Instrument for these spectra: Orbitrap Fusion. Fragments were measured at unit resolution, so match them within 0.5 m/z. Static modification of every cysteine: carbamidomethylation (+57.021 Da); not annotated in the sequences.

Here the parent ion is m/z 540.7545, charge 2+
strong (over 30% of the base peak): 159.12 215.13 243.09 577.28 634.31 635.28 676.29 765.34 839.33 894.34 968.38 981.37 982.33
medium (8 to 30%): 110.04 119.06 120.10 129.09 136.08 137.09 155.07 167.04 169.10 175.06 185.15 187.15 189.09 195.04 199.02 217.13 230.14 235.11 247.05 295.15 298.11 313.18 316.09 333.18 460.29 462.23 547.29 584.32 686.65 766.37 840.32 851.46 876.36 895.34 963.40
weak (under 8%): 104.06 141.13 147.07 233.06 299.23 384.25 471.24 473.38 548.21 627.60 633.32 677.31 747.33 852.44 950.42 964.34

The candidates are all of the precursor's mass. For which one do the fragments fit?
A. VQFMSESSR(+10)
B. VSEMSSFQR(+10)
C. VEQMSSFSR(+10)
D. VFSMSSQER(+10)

B, namely VSEMSSFQR(+10).

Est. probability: 99%
Marked peaks: 185.15 -> y1 +R(+10) | 313.18 -> y2 +Q | 460.29 -> y3 +F | 547.29 -> y4 +S | 634.31 -> y5 +S | 765.34 -> y6 +M | 894.34 -> y7 +E | 981.37 -> y8 +S | 187.15 -> b2 +VS | 316.09 -> b3 +E | 167.04 -> y1-H2O | 295.15 -> y2-H2O | 747.33 -> y6-H2O | 876.36 -> y7-H2O | 963.40 -> y8-H2O | 169.10 -> b2-H2O | 298.11 -> b3-H2O | 159.12 -> a2 | 104.06 -> immonium M | 120.10 -> immonium F | 548.21 -> y4 iso1 | 635.28 -> y5 iso1 | 766.37 -> y6 iso1 | 895.34 -> y7 iso1 | 982.33 -> y8 iso1